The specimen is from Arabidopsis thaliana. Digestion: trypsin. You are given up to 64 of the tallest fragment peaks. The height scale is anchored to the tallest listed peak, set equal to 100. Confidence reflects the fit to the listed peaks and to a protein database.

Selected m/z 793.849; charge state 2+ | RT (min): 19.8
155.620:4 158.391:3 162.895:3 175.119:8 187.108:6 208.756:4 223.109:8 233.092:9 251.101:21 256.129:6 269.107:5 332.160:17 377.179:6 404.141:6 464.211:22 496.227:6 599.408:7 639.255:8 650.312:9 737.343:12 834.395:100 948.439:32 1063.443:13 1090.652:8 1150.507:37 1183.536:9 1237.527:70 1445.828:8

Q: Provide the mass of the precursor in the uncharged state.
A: Neutral mass = 2 × (m/z − 1.00728) = 1585.683 Da.

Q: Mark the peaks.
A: 175.119 -> y1 +R, 377.179 -> y3 +SD, 464.211 -> y4 +S, 650.312 -> y6 +SV, 737.343 -> y7 +S, 834.395 -> y8 +P, 948.439 -> y9 +N, 1150.507 -> y11 +SD, 1237.527 -> y12 +S, 251.101 -> b2 +YS, 233.092 -> b2-H2O, 332.160 -> b3-H2O, 223.109 -> a2, 187.108 -> internal SV, 404.141 -> internal SSDN

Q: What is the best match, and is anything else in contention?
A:
- YSVSSDNPSSVSSDR [0.99]

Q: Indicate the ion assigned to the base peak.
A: The peak at m/z 834.395 belongs to y8, i.e. the last 8 residues (PSSVSSDR), charge 1+.

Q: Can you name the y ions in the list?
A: y1, y3, y4, y6, y7, y8, y9, y11 and y12.

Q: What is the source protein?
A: Probable alpha,alpha-trehalose-phosphate synthase [UDP-forming] 7 (TPS7, Q9LMI0), residues 46 to 60.